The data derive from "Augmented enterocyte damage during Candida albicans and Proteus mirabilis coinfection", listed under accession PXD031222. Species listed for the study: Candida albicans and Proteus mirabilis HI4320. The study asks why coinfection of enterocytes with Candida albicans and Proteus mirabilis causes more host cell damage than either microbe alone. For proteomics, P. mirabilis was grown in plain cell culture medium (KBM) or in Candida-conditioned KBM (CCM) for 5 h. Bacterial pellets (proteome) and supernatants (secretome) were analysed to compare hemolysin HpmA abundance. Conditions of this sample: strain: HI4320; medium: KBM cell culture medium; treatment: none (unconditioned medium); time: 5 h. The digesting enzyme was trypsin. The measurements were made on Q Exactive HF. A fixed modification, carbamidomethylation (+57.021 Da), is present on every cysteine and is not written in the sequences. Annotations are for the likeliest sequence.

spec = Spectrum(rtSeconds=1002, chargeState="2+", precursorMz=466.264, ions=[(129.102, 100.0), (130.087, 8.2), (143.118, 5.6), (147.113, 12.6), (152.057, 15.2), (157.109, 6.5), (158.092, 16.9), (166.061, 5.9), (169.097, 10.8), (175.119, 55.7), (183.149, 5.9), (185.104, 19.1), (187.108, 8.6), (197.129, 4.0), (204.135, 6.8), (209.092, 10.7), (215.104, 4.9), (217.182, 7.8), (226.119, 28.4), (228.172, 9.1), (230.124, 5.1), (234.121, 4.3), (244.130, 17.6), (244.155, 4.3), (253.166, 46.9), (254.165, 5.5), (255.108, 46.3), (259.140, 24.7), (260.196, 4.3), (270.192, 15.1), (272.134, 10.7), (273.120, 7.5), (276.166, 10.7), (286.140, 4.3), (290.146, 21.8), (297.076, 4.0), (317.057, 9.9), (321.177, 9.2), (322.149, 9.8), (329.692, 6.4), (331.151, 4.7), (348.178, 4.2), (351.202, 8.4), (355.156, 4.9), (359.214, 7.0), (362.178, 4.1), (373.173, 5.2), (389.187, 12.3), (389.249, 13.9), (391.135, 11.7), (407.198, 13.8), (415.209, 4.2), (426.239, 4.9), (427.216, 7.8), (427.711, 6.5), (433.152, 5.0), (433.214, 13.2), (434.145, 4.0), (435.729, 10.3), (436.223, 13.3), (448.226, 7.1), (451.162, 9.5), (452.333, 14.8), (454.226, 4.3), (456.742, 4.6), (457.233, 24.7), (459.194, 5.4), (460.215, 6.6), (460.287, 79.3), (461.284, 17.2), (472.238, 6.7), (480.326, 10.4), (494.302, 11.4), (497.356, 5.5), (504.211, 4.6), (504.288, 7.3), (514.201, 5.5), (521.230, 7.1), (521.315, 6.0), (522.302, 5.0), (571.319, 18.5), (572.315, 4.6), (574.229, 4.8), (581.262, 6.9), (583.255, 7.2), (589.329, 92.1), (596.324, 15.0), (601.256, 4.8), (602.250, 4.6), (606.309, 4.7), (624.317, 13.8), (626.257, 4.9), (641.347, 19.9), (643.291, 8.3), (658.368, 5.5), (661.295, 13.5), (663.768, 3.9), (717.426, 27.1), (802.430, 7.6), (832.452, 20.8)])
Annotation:
- 157.109: y1-H2O
- 158.092: y1-NH3
- 175.119: y1
- 187.108: a2
- 215.104: b2
- 259.140: y2-NH3
- 276.166: y2
- 359.214: y6²⁺
- 373.173: int. DKE
- 389.249: y3
- 454.226: b4-H2O
- 460.287: y4
- 472.238: b4
- 571.319: y5-H2O
- 589.329: y5
- 717.426: y6
- 832.452: y7
Sequence: VDKEAITR
Reliability: 0.99
Lower-ranked matches: nothing close
Mods: none
Calculated monoisotopic mass: 930.5134 Da
Explained intensity: 31%
Cleavages seen: 7 of 7
Organism: Proteus mirabilis
Order not shown by the fragments: none